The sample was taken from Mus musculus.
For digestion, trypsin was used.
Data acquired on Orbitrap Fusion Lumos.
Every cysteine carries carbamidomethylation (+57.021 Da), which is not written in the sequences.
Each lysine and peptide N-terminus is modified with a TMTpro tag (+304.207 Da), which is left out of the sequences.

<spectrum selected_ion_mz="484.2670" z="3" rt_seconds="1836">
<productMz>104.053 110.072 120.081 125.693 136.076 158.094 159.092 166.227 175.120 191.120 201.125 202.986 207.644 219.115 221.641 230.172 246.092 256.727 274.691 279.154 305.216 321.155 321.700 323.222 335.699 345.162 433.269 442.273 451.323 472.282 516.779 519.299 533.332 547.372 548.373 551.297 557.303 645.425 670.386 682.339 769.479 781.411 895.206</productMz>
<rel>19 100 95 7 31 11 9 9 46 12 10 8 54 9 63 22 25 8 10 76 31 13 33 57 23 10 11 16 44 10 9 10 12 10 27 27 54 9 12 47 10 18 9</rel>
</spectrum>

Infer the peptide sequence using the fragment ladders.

Precursor neutral mass is 1449.779 Da (m/z 484.2670, charge state 3+).

y series read C-terminus first; origin at water plus a proton (19.018):
y1 175.120: +156.102 = R
y? 551.297: +376.177 = an open gap
y? 682.339: +131.042 = M
y? 781.411: +99.072 = V
From the final y ion to the full peptide (MH+): 669.38 = an open gap

b series | from N-terminus | start H+ (1.007):
b1 442.273: +441.266 = H with the terminal +304.21
b2 557.303: +115.030 = D
b3 670.386: +113.083 = L/I

Putting the steps together: HDLVM<gap 376.177>R. This is not a full sequence. L stands for leucine or isoleucine, which have the same mass.

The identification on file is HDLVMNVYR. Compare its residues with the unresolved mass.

NVY weighs 376.175, for the gap of 376.177.
The whole peptide comes to 1449.772 Da, against 1449.779 measured.

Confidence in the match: 0.99
What each peak is:
104.053,imm M
110.072,imm H
136.076,imm Y
158.094,y1-NH3
175.120,y1
221.641,b1 2+
246.092,internal MN
279.154,b2 2+
305.216,whole tag
321.155,y2-NH3
335.699,b3 2+
345.162,internal VMN
442.273,b1
551.297,y4
557.303,b2
670.386,b3
682.339,y5
781.411,y6